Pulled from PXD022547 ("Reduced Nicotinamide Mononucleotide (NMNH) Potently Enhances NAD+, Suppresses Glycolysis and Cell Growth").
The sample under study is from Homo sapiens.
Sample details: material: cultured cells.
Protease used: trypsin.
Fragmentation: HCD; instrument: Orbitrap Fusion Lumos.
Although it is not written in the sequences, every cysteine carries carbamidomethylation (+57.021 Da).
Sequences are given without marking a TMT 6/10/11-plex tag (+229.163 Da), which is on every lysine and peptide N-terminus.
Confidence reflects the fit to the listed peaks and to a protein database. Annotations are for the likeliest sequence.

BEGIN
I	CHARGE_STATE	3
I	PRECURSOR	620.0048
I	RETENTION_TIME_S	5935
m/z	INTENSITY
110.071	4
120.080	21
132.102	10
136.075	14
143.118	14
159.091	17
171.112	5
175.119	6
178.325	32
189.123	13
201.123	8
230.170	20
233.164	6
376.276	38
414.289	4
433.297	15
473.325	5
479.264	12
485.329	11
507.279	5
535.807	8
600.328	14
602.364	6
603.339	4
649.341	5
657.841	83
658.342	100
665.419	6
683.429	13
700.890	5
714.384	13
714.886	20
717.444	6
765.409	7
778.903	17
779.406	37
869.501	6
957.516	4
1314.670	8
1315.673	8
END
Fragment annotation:
mz,ion
132.102,y1
189.123,y2
957.516,b6
479.264,b6++
535.807,b7++
600.328,b8++
1314.670,b9
657.841,b9++
714.384,b10++
778.903,b11++
171.112,y2-H2O
230.170,cleaved tag
658.342,b9++ 13C
714.886,b10++ 13C
1315.673,b9 13C
Match: RALEEELEDLELGL
How sure: very strong
Mods: only the fixed ones
Molecular formula: C78[13C]4H137N18[15N]O29
Calculated monoisotopic mass: 1856.9934 Da
Precursor mass error: -0.5 ppm
Share of listed intensity explained: 53%
Protein match: Partner of Y14 and mago (PYM1, Q9BRP8)
Organism: Homo sapiens
Order not shown by the fragments: R1-E6